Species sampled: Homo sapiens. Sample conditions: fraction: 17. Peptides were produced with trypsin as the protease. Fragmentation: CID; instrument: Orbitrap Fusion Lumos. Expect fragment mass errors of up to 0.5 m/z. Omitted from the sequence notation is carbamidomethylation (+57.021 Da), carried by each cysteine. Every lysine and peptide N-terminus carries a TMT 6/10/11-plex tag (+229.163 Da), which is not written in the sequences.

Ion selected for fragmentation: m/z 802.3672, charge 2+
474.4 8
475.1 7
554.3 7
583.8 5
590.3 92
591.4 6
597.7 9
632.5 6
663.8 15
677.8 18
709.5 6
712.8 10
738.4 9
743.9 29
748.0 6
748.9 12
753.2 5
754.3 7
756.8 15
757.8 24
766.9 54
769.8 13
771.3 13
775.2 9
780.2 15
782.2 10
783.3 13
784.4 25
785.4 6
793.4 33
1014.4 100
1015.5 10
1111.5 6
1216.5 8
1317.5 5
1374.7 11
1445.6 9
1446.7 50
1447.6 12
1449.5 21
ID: GTSDKCSCCA
P(correct): 99%
Alternatives: none
Modifications: only the fixed ones; Cleavages seen: 8 of 9; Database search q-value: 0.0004; Source protein: Metallothionein-1X (MT1X, P80297); Organism: Homo sapiens
Interpreted peaks: {"b5^2+": 474.4, "b6^2+": 554.3, "b4": 590.3, "b4 M+1": 591.4, "b7^2+": 597.7, "b8^2+": 677.8, "b9^2+": 757.8, "p-H2O^2+": 793.4, "y6": 1014.4, "y6 M+1": 1015.5, "y7-H2O": 1111.5, "y8": 1216.5, "y9": 1317.5}